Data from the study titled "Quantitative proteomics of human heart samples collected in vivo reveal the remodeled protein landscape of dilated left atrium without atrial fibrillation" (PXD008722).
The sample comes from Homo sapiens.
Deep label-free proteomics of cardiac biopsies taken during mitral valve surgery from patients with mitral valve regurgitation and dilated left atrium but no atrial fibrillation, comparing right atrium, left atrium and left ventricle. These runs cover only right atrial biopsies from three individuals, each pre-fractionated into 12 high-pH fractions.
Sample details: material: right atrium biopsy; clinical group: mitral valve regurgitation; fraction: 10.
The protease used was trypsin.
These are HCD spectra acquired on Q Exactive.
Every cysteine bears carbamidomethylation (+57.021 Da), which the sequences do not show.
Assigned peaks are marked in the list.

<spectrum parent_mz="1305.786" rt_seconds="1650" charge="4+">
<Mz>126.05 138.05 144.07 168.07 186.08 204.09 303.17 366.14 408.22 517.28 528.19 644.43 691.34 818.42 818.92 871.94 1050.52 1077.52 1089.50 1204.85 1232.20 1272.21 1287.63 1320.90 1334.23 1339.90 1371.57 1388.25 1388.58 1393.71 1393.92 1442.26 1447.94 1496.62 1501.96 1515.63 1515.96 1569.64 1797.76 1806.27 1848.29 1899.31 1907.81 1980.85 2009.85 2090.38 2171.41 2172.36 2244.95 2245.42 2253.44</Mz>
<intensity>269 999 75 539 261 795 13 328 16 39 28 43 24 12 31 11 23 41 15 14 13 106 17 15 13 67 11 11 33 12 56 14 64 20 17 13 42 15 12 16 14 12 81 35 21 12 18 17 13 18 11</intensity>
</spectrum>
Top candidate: no peptide assigned
Neutral mass: 5219.115 Da